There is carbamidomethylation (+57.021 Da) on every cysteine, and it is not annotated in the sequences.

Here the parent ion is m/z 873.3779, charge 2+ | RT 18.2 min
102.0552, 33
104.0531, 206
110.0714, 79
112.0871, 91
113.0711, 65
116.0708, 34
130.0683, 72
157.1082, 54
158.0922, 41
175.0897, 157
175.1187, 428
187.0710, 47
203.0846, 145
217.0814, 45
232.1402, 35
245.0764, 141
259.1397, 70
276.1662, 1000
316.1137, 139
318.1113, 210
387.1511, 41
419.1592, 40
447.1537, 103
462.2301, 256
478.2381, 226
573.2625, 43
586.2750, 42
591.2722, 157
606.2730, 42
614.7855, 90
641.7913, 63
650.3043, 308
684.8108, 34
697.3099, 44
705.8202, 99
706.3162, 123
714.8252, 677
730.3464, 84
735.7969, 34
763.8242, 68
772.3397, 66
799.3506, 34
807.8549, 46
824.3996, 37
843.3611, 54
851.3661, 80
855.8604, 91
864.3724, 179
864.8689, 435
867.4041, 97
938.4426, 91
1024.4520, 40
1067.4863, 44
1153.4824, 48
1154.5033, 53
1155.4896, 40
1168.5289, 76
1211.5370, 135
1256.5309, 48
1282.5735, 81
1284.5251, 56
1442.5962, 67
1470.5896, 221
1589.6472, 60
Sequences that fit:
1) MADEAGSEAHREGETR [very high, 99%]
Modifications: none
Formula: C67H108N24O29S
Monoisotopic mass: 1744.7435 Da
Explained intensity: 90%
Cleavages seen: 11 of 15
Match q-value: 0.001
Order taken from the database: S7-E8, A9-R11, G13-E14
Marked peaks: 102.0552 (immonium E); 104.0531 (immonium M); 110.0714 (immonium H); 112.0871 (immonium R-NH3); 157.1082 (y1-H2O+); 158.0922 (y1-NH3+); 175.0897 (a2+); 175.1187 (y1+); 187.0710 (internal AD); 203.0846 (b2+); 217.0814 (internal SE); 245.0764 (internal DE); 259.1397 (y2-NH3+); 276.1662 (y2+); 316.1137 (internal ADE); 318.1113 (b3+); 387.1511 (internal ADEA); 419.1592 (a4+); 447.1537 (b4+); 462.2301 (y4+); 478.2381 (y8++); 573.2625 (y5-H2O+); 586.2750 (y10++); 591.2722 (y5+); 606.2730 (y11-NH3++); 614.7855 (y11++); 641.7913 (y12-NH3++); 650.3043 (y12++); 705.8202 (y13-H2O++); 706.3162 (y13-NH3++); 714.8252 (y13++); 730.3464 (y6-NH3+); 735.7969 (b14++); 763.8242 (y14-NH3++); 772.3397 (y14++); 799.3506 (y15-NH3++); 807.8549 (y15++); 864.3724 (prec-H2O++); 864.8689 (prec-NH3++); 867.4041 (y7-NH3+); 938.4426 (y8-NH3+); 1067.4863 (y9-NH3+); 1155.4896 (b11+); 1211.5370 (y11-NH3+); 1256.5309 (a12+); 1282.5735 (y12-NH3+); 1284.5251 (b12+); 1442.5962 (a14+); 1470.5896 (b14+)

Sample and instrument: Species: Mus musculus. Recorded for this sample: strain: CD1; material: plasma; extract: heparin-bound fraction; health: normal pancreas. Proteins were cut into peptides with trypsin. Data were collected on Q Exactive.